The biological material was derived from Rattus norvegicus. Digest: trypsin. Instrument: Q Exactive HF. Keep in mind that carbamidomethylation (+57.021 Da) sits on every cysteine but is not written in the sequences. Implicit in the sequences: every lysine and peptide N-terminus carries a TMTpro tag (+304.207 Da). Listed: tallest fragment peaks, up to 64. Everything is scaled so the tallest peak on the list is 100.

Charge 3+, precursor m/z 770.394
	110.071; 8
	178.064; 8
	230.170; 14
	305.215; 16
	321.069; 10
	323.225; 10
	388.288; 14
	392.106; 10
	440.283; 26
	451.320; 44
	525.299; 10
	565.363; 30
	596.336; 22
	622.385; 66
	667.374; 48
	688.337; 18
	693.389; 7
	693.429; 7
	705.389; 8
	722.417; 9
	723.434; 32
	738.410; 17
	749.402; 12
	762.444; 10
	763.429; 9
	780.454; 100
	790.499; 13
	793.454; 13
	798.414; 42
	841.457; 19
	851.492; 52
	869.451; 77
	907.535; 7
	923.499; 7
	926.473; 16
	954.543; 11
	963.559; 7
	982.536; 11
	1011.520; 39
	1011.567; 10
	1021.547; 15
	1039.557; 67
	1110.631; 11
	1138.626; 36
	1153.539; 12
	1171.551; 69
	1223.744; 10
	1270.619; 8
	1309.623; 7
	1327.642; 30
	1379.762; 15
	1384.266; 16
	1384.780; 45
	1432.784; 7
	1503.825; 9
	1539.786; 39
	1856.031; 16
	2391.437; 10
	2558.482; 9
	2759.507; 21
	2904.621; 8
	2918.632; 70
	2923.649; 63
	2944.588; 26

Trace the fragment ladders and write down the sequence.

Neutral precursor mass: 2308.160 Da, from m/z 770.394 at charge 3+.

Reading from the C-terminal end, the y series starts at water plus a proton (19.018):
y1 451.320: +432.302 = K(+304.21)
y2 565.363: +114.043 = N
y3 622.385: +57.022 = G
y4 723.434: +101.049 = T
y5 780.454: +57.020 = G
y6 851.492: +71.038 = A
y7 1011.520: +160.028 = C(+57.02)
y8 1171.551: +160.031 = C(+57.02)
y9 1270.619: +99.068 = V
y10 1327.642: +57.023 = G
From the final y ion to the whole peptide (MH+): 981.53 = an unresolved gap

Series: b; read from: N-terminus; start: a proton (1.007):
b2 525.299: +524.292 = perhaps G + Y, after taking off the terminal +304.21 (order unknown)
b3 596.336: +71.037 = A
b4 667.374: +71.038 = A
b5 798.414: +131.040 = M
b6 869.451: +71.037 = A
b7 982.536: +113.085 = L/I
b8 1039.557: +57.021 = G
b9 1138.626: +99.069 = V

Partial sequence: (524.292 Da)AAMALGVCCAGTGNK. I and L are not distinguished.

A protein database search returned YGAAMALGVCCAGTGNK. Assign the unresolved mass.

524.292: (tmtpro)-YG, 524.292 by calculation
Total: 2308.162 Da calculated, 2308.160 Da from the precursor.

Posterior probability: 0.99
Assigned peaks:
780.45,y5
869.45,b6
1171.55,y8
1039.56,b8
622.39,y3
851.49,y6
667.37,b4
451.32,y1
798.41,b5
1011.52,y7
1138.63,b9
723.43,y4
1327.64,y10
565.36,y2
440.28,a1
596.34,b3
841.46,a6
305.22,intact tag
1021.55,b8-H2O
1153.54,y8-H2O
982.54,b7
1110.63,a9
954.54,a7
321.07,CC internal
525.30,b2
1011.57,a8
762.44,y5-H2O
392.11,CCA internal
763.43,y5-NH3
1270.62,y9
1309.62,y10-H2O